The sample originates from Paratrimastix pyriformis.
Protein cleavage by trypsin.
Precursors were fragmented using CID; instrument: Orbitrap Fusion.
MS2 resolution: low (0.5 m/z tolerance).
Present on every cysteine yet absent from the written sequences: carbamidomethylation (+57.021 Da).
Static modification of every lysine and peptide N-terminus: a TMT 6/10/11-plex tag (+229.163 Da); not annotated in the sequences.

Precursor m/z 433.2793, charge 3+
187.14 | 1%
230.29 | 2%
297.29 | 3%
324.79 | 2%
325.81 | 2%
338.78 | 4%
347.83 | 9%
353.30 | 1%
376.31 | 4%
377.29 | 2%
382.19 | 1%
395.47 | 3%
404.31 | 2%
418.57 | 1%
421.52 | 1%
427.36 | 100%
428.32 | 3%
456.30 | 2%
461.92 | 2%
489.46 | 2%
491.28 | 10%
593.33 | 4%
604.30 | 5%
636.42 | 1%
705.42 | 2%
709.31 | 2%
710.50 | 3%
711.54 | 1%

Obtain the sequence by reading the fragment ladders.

Precursor: m/z 433.2793; charge: 3+; neutral mass: 1296.816 Da.

From a start of water plus a proton (19.018), the y ions read from the C-terminal end:
y1 376.31: +357.29 = K(+229.16)
y2 491.28: +114.97 = D
y3 604.30: +113.02 = L/I
y4 705.42: +101.12 = T
Final y -> MH+: 592.40 = a gap (residues unknown)

The b series goes from the N-terminus, and its starting value is a proton (1.007):
b2 456.30: +455.29 = a gap (could be E + P, or L/I + L/I, after taking off the terminal +229.16, in either order)
b3 593.33: +137.03 = H

That gives [455.29 Da]HTLDK; these steps do not settle the rest. L = Leu or Ile.

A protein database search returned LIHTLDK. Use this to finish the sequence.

Gap 455.29 -> [TMT6plex]-LI (455.331)
Total: 1296.817 Da calculated, 1296.816 Da from the precursor.

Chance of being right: 98%
Fragment matches: b3^2 (297.29), b4-H2O^2 (338.78), b4^2 (347.83), y1 (376.31), b5-H2O^2 (395.47), b5^2 (404.31), precursor-H2O^3 (427.36), b2 (456.30), b6^2 (461.92), y2 (491.28), b3 (593.33), y3 (604.30), y4 (705.42)